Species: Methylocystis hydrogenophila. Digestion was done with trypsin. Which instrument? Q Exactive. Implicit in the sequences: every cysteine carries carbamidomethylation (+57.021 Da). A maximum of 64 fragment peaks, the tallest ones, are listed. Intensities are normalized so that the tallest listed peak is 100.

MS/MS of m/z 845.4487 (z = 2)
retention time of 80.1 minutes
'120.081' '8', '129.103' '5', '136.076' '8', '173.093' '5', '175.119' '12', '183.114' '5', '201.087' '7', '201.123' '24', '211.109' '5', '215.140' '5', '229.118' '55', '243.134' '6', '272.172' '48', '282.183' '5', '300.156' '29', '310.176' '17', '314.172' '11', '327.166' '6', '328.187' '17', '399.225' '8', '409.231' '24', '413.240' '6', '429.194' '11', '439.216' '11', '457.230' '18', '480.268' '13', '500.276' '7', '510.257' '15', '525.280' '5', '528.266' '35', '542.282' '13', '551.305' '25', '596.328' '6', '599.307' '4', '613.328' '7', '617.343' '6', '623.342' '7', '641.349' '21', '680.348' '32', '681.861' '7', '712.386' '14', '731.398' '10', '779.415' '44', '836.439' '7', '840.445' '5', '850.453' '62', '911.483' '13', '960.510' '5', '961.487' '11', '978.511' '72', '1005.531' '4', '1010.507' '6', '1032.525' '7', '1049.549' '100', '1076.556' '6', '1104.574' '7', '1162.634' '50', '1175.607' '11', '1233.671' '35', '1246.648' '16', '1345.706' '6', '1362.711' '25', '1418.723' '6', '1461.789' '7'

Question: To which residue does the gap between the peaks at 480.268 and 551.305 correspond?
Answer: A gap of 71.037 fits alanine (A), residue mass 71.037.

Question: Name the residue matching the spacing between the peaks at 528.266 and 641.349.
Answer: A residue mass of 113.084, that of leucine or isoleucine (L/I), matches the observed gap of 113.083.

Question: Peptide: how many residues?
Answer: 16 residues long.

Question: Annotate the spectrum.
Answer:
175.12  y1
272.17  y2
409.23  y3
480.27  y4
551.31  y5
680.35  y6
779.42  y7
850.45  y8
978.51  y9
1049.55  y10
525.28  y10++
1162.63  y11
1233.67  y12
617.34  y12++
1362.71  y13
681.86  y13++
1461.79  y14
731.40  y14++
229.12  b2
328.19  b3
457.23  b4
528.27  b5
641.35  b6
712.39  b7
840.45  b8
911.48  b9
1418.72  b14
960.51  y9-H2O
961.49  y9-NH3
1032.53  y10-NH3
211.11  b2-H2O
310.18  b3-H2O
439.22  b4-H2O
510.26  b5-H2O
623.34  b6-H2O
201.12  a2
836.44  parent-H2O++
201.09  int EA
300.16  int VEA
314.17  int EAL
399.23  int VVEA
413.24  int VEAL

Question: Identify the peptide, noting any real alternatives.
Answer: EVVEALAQAVEAAHPR
Reliability: 0.99
Further peaks fit a co-eluting peptide: TATAVAATDVELLCVR, 2+, precursor 845.45. Ions: b2 173.09, y9 1104.57, y10 1175.61, y11 1246.65, y12 1345.71